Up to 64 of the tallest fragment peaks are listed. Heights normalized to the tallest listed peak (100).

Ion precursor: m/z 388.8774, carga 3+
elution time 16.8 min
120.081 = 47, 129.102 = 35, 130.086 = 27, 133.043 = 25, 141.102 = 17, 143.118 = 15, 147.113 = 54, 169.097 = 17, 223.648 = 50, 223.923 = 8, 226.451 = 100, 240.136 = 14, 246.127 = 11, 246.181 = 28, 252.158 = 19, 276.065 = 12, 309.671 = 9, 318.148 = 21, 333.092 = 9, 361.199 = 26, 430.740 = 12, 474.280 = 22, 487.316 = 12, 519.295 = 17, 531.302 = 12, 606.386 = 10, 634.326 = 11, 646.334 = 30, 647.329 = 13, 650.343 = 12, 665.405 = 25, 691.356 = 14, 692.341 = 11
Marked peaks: 147.113 (y(1) +K) | 246.181 (y(2) +V) | 519.295 (y(4) +C[Carbamidomethyl]L) | 634.326 (y(5) +D) | 691.356 (y(6) +G) | 361.199 (b(3) +FRG) | 474.280 (b(4) +L) | 531.302 (b(5) +G) | 646.334 (b(6) +D) | 129.102 (y(1)-H2O) | 130.086 (y(1)-NH3) | 120.081 (imm F) | 133.043 (imm C(cam))
Plausible peptides: {"FRGLGDC[Carbamidomethyl]LVK": "confident, 99%"}
Modifications: carbamidomethylation on C7 | Calculated mass: 1163.6121 Da | Mass error: -1.5 ppm | Share of listed intensity explained: 47% | Observed mass: 1163.610 Da | Specificity: one end was not made by the enzyme | Residues the ladder does not order: F1-G3, C7-L8

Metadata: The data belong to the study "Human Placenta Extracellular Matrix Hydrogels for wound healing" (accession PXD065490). This one is from Homo sapiens. Experimental condition: material: decellularized placental extracellular matrix. Peptides were generated by digestion with trypsin. Acquisition was done on Orbitrap Exploris 480.